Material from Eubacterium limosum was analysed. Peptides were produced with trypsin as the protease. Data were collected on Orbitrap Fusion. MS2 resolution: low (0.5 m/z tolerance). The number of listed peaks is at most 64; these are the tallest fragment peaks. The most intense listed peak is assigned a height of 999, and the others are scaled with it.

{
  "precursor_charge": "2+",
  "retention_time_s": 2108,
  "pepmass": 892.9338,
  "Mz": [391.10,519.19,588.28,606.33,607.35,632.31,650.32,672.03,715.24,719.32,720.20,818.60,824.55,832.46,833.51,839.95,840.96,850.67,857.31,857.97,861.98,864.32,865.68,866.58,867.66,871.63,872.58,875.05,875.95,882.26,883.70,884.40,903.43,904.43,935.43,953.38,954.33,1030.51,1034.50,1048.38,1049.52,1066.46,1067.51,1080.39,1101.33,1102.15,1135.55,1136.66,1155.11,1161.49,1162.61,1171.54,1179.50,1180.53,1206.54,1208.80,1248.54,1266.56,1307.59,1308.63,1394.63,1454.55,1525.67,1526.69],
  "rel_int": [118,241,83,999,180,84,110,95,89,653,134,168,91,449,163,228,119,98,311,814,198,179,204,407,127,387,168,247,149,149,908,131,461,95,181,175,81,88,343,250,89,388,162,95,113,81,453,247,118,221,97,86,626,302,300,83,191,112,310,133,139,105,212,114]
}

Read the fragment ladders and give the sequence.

Charge 2+ and m/z 892.9338 put the neutral mass of the precursor at 1783.853 Da.

y series, reading in from the C-terminus, initial value water plus a proton (19.018):
y? 391.10: +372.08 = possibly W + W
y? 519.19: +128.09 = K/Q
y? 606.33: +87.14 = S
y? 719.32: +112.99 = L/I
y? 832.46: +113.14 = L/I
y? 903.43: +70.97 = A
y? 1034.50: +131.07 = M
y? 1135.55: +101.05 = T
y? 1206.54: +70.99 = A
y? 1307.59: +101.05 = T
y? 1454.55: +146.96 = F
y? 1525.67: +71.12 = A
Remaining mass between the last y ion and MH+: 259.19 = a gap that fits C(+57.02) + V, or K/Q + M (order open)

Reading the b ions from the N-terminus, with a proton (1.007) as the start:
b? 650.32: +649.31 = a stretch of undetermined residues
b? 882.26: +231.94 = a gap that fits M + T (order open)
b? 953.38: +71.12 = A
b? 1066.46: +113.08 = L/I
b? 1179.50: +113.04 = L/I
b? 1266.56: +87.06 = S
b? 1394.63: +128.07 = K/Q
Remainder from the last b ion to MH+ minus water: 372.22 = possibly W + W

Combined: [259.19 Da]AFTATMALLS(K/Q)[372.08 Da]. These steps give only the mass of each gap. Read L as L or I.

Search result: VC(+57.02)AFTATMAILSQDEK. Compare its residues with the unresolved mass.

VC(+57.02) accounts for the 259.19 gap (calc. 259.099).
DEK accounts for the 372.08 gap (calc. 372.164).
Peptide mass: 1783.848 Da (calculated).

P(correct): 0.99
What each peak is: {"606.33": "y5", "883.70": "precursor-H2O++", "719.32": "y6", "1179.50": "b11", "903.43": "y8", "1135.55": "y10", "832.46": "y7", "1066.46": "b10", "1034.50": "y9", "1307.59": "y12", "1180.53": "b11 M+1", "1206.54": "y11", "1048.38": "b10-H2O", "1136.66": "y10 M+1", "519.19": "y4", "1161.49": "b11-H2O", "1525.67": "y14", "1248.54": "b12-H2O", "935.43": "b9-H2O", "607.35": "y5 M+1", "864.32": "b8-H2O", "953.38": "b9", "833.51": "y7 M+1", "1067.51": "b10 M+1", "882.26": "b8", "1394.63": "b13", "720.20": "y6 M+1", "1308.63": "y12 M+1", "391.10": "y3", "1526.69": "y14 M+1", "1266.56": "b12", "650.32": "b6", "1454.55": "y13", "1162.61": "b11-H2O M+1", "904.43": "y8 M+1", "1049.52": "b10-H2O M+1", "632.31": "b6-H2O", "588.28": "y5-H2O", "954.33": "b9 M+1"}